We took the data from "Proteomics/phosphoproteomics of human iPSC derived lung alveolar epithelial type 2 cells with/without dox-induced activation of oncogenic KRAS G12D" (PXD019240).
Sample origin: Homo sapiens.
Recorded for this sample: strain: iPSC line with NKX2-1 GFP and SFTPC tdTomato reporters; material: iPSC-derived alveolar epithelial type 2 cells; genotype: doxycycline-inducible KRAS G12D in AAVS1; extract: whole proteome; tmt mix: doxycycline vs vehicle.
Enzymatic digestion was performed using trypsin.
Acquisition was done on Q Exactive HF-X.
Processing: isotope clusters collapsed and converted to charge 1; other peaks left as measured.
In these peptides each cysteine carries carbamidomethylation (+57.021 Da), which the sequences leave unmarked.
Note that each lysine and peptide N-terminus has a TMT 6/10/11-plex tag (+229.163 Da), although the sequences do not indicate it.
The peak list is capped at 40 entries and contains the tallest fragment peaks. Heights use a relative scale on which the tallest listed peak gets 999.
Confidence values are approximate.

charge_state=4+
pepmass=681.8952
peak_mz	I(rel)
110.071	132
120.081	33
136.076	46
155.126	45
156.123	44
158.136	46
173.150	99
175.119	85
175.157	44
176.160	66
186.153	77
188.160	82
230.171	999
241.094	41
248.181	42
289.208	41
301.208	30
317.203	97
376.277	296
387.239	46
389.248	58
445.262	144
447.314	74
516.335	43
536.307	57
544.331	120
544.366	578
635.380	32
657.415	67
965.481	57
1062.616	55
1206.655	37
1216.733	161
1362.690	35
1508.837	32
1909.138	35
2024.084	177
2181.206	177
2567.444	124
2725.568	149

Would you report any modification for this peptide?
Modifications to report: none.

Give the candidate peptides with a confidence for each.
SQVLSKDYKAEEDPAK
Assignment confidence: confident, 99%

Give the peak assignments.
136.076 -> Y immonium; 230.171 -> tag ion; 289.208 -> a1; 317.203 -> b1; 376.277 -> y1; 445.262 -> b2; 447.314 -> y2; 516.335 -> a3; 544.331 -> b3; 544.366 -> y3; 657.415 -> b4; 1216.733 -> b7; 1508.837 -> y9; 2181.206 -> b13